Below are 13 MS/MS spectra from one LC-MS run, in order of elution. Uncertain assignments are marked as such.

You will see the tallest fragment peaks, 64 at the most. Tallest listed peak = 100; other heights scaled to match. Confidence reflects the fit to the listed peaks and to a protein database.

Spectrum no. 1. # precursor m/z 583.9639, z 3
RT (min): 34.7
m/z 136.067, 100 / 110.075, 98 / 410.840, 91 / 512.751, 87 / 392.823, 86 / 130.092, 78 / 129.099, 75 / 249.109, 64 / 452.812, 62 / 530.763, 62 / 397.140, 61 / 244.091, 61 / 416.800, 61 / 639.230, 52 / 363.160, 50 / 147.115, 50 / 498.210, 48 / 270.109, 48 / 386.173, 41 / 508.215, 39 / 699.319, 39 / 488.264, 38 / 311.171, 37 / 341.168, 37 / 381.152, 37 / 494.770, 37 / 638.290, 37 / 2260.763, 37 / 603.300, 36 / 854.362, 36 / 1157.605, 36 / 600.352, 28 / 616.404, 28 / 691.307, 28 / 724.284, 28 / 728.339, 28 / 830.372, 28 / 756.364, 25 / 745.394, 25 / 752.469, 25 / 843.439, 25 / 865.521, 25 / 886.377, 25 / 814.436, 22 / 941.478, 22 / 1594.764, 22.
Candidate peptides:
1) NEHKEPGDLDQNLLK	0.50
2) other	0.50
Neutral mass: 1748.870 Da
Peak labels: 244.091 (b2); 147.115 (y1); 381.152 (b3); 638.290 (b5); 745.394 (y13-NH3^2); 941.478 (y8-NH3)

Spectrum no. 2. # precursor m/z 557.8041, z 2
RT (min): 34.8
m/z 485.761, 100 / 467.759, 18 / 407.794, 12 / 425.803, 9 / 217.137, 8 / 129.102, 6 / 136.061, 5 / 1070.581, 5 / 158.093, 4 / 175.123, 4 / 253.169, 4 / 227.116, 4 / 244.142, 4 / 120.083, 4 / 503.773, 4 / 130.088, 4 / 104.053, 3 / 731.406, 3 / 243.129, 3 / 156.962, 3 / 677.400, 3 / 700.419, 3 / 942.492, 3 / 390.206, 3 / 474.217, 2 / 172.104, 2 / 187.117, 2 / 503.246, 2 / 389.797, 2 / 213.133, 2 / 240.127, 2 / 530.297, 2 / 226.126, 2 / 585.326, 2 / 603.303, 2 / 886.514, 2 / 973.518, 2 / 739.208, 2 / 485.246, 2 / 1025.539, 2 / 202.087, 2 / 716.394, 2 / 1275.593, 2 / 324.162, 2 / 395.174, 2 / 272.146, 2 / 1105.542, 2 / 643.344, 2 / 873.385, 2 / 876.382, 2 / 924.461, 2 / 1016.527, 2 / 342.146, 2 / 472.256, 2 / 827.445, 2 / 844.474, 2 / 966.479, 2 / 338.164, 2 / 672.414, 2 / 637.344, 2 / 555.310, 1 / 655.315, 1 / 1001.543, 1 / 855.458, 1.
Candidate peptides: no peptide assigned
Neutral mass: 1113.594 Da

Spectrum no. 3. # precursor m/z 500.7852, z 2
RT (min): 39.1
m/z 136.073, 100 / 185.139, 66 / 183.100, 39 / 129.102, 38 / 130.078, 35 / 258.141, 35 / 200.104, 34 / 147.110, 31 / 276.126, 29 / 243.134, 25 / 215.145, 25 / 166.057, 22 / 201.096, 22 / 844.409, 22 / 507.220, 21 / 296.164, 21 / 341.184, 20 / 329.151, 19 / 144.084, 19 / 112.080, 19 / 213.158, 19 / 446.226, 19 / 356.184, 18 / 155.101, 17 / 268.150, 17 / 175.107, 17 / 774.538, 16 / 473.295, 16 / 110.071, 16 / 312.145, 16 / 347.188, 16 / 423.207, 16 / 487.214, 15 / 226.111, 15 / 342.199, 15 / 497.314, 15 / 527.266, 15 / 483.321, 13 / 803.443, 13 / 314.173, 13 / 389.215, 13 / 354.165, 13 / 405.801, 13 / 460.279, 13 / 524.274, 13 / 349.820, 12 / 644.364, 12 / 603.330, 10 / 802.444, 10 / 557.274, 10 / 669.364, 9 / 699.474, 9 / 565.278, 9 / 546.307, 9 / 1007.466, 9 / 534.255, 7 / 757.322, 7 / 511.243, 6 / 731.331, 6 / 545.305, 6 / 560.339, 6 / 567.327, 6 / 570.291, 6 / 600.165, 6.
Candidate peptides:
1) AQVLELAEK	0.40
2) other	0.60
Neutral mass: 999.556 Da
Peak labels: 129.102 (y1-H2O); 258.141 (y2-H2O); 200.104 (b2); 147.110 (y1); 347.188 (y3); 460.279 (y4); 524.274 (b5-NH3)

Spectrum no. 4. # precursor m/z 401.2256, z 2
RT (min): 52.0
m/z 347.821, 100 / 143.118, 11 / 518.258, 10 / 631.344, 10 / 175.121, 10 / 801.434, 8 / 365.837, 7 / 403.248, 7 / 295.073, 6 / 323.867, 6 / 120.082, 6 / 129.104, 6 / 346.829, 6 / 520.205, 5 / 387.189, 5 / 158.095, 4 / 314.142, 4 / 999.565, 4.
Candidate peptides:
1) GLLDLDR	0.80
2) other	0.20
Neutral mass: 800.437 Da
Peak labels: 143.118 (a2); 518.258 (y4); 631.344 (y5); 175.121 (y1); 158.095 (y1-NH3)

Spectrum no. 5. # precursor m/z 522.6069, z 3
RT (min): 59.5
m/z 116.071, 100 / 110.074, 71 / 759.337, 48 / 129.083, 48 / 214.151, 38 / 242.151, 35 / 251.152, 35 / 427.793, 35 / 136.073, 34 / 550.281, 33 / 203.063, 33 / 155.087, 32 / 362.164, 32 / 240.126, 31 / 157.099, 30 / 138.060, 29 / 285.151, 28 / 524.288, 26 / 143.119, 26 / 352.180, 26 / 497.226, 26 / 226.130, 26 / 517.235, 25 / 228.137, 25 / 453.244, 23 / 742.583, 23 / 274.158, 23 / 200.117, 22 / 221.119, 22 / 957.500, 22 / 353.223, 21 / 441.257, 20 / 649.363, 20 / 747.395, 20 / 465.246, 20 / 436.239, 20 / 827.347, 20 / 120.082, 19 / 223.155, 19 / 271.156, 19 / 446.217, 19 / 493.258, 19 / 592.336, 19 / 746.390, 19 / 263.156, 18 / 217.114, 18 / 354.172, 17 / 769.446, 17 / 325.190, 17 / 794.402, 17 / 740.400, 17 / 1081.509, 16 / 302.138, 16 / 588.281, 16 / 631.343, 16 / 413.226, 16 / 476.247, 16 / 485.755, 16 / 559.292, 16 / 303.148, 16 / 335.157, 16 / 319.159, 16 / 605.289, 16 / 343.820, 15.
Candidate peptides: unassigned
Neutral mass: 1564.799 Da

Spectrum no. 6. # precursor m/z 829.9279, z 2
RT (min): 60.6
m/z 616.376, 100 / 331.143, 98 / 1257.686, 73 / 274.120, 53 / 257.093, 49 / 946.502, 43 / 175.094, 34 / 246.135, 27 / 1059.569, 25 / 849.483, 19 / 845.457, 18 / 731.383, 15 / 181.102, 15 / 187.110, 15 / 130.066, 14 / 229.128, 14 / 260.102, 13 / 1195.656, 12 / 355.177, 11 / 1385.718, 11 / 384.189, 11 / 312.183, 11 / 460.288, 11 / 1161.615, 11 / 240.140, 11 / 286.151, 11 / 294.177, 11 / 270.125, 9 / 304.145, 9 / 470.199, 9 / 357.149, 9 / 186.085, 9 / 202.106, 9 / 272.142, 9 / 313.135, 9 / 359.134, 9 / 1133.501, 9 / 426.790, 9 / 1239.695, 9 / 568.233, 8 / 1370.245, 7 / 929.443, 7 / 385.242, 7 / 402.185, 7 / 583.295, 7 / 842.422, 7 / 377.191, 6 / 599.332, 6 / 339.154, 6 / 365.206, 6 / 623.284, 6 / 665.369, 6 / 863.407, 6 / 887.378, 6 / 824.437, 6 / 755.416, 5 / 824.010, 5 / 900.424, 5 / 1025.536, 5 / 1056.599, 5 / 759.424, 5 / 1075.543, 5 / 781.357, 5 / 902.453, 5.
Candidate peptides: unidentified
Neutral mass: 1657.841 Da

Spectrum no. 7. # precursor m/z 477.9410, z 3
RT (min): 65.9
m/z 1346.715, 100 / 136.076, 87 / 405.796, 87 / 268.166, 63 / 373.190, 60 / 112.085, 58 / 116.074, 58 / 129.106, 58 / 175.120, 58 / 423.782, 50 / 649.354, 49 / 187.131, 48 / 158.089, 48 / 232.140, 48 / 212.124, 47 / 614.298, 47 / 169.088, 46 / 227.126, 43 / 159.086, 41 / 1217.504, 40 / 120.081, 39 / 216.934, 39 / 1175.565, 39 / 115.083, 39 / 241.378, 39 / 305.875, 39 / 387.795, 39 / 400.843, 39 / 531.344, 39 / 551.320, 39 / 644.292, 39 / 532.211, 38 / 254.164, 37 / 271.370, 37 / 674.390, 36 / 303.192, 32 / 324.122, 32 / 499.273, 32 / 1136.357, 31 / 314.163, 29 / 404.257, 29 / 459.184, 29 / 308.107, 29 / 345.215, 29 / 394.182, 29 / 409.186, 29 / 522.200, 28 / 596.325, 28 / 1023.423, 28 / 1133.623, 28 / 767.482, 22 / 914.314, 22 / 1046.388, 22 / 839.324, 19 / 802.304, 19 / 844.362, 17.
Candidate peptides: no reliable match
Neutral mass: 1430.801 Da

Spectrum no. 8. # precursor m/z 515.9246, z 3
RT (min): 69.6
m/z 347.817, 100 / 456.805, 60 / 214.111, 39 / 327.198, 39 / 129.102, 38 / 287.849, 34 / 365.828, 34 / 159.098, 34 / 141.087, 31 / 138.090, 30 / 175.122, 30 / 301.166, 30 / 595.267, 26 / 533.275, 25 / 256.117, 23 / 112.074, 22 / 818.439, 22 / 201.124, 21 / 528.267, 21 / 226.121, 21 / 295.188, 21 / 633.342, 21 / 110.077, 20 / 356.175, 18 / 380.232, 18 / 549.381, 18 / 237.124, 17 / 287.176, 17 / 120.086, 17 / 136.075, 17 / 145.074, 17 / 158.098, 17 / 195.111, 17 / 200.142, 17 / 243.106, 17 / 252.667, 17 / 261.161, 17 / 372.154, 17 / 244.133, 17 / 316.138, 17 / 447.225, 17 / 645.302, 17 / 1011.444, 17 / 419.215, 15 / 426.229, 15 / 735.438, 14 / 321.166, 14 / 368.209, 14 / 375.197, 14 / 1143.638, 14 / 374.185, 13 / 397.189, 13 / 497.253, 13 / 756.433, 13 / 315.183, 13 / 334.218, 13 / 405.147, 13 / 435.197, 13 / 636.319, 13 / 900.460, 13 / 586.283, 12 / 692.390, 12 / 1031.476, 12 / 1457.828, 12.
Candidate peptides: no confident match
Neutral mass: 1544.752 Da

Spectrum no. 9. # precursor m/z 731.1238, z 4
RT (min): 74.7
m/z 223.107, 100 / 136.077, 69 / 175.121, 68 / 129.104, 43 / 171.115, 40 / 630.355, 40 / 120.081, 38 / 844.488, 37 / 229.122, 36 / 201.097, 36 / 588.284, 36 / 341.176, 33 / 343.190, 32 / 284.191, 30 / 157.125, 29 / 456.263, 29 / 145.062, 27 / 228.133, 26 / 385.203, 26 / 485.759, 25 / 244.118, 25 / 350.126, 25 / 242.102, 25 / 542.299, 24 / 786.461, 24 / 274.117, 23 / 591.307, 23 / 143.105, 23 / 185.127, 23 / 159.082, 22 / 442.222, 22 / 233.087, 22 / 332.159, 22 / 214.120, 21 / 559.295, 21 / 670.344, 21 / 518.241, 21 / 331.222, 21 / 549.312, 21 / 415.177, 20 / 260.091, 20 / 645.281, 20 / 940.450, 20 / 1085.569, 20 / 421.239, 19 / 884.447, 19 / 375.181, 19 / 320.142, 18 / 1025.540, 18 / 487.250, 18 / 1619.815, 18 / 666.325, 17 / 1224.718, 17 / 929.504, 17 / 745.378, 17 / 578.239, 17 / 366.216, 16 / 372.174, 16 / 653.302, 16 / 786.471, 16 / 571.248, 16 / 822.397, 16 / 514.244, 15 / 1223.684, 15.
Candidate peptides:
1) VAILSYSTGNSGGGSDVDRAIDALAEARR	0.40
2) other	0.60
Neutral mass: 2920.466 Da
Peak labels: 136.077 (Imm-Y); 175.121 (y1); 171.115 (b2); 786.461 (y7); 591.307 (y17^3); 331.222 (y2); 884.447 (y8-NH3); 1223.684 (y11-H2O)

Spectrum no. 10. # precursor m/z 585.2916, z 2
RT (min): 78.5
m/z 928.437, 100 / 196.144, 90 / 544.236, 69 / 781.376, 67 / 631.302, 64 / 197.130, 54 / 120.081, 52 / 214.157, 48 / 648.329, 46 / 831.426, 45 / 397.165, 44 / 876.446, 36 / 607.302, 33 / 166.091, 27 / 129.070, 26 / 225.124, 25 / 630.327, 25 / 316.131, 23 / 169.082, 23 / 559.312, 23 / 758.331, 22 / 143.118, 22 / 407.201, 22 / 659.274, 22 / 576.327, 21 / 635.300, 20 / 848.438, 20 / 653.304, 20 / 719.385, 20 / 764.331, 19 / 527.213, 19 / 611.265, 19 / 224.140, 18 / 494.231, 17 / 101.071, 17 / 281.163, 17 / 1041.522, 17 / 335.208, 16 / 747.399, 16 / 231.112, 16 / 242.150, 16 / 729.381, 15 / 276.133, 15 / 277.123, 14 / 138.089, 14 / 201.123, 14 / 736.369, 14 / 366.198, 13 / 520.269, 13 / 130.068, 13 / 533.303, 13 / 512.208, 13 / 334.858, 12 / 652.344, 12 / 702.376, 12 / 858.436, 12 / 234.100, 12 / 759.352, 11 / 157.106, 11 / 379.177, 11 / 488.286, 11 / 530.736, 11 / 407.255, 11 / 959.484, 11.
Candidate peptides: unidentified
Neutral mass: 1168.569 Da

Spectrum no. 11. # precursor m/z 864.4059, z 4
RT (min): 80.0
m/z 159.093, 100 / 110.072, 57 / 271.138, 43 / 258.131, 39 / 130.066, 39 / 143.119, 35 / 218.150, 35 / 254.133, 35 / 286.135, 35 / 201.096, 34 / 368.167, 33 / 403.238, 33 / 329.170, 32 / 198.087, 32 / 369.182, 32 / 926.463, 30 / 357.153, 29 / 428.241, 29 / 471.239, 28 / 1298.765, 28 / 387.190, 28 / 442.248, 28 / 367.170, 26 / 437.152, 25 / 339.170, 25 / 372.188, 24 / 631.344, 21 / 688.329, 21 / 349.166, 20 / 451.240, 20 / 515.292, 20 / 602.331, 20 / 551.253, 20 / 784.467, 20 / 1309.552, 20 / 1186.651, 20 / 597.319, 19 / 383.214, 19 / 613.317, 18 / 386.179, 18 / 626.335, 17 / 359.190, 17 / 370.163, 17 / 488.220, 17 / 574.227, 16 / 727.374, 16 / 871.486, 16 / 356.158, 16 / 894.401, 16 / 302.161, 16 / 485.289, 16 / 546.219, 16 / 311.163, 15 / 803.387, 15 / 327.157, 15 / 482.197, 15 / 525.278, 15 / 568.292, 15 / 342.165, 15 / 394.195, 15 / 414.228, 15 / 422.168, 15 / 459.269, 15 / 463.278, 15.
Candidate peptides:
1) VADTVSDYAHKATSYLEENSGDWLEAAQANAK	0.40
2) other	0.60
Neutral mass: 3453.594 Da
Peak labels: 159.093 (Imm-W); 110.072 (Imm-H); 271.138 (int. AAQ); 143.119 (a2); 218.150 (y2); 286.135 (b3); 369.182 (b4-H2O); 387.190 (b4); 602.331 (y6); 359.190 (a4)

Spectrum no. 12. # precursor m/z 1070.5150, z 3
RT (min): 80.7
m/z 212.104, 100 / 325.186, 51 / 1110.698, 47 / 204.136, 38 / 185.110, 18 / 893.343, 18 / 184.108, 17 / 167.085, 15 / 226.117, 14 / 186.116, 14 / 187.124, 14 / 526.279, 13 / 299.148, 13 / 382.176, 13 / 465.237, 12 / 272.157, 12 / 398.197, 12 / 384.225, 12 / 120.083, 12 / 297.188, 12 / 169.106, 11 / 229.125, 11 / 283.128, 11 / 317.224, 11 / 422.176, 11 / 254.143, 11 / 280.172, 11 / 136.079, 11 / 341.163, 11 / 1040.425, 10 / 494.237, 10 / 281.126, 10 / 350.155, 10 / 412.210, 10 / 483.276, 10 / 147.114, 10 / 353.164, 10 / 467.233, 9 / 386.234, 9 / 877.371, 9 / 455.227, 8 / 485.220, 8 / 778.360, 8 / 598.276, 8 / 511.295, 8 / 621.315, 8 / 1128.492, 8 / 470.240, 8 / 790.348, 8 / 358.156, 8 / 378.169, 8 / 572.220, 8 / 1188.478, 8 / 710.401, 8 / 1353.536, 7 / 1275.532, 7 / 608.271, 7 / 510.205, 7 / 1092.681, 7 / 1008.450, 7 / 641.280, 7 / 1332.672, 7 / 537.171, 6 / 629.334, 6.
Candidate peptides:
1) VSPNILSALSPNADENHDFFSGSGSSYVIGK	0.45
2) other	0.55
Neutral mass: 3208.523 Da
Peak labels: 325.186 (y6-NH3^2); 204.136 (y2); 398.197 (b4); 120.083 (Imm-F); 317.224 (y3); 136.079 (Imm-Y); 147.114 (y1); 511.295 (b5)

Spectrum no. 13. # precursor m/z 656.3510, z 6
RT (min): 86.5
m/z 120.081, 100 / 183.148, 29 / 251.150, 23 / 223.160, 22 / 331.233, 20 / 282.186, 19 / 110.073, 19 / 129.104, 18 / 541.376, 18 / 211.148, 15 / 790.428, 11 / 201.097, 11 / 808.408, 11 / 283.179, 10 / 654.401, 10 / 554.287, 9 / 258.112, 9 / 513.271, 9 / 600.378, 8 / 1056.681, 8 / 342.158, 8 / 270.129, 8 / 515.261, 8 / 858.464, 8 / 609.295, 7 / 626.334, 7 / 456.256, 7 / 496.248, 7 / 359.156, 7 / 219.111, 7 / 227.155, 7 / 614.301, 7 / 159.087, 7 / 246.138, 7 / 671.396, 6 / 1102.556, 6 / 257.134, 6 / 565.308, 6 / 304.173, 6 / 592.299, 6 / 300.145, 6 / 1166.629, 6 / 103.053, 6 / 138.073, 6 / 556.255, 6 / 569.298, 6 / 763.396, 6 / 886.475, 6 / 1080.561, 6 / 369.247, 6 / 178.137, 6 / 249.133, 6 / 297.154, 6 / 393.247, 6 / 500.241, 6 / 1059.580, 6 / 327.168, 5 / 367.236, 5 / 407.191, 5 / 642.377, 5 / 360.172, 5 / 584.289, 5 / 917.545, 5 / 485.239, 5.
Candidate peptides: not identified
Neutral mass: 3932.062 Da

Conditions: Organism of origin: Corynebacterium glutamicum ATCC 13032. The study examines how the soil bacterium Corynebacterium glutamicum adjusts its proteome to iron limitation during growth in glucose minimal medium. Wild-type cells were grown with regular (36 µM) or low (1 µM) iron in biological triplicates, with technical replicates, and harvested in late exponential phase. They were analysed by shotgun nanoLC-MS/MS and SWATH-MS quantification. Conditions of this sample: strain: ATCC 13032; genotype: wild type; material: cells; medium: glucose minimal medium; time: late exponential phase; treatment: regular iron; dose: 36 µM iron. Cleaved with trypsin. Instrument | TripleTOF 6600.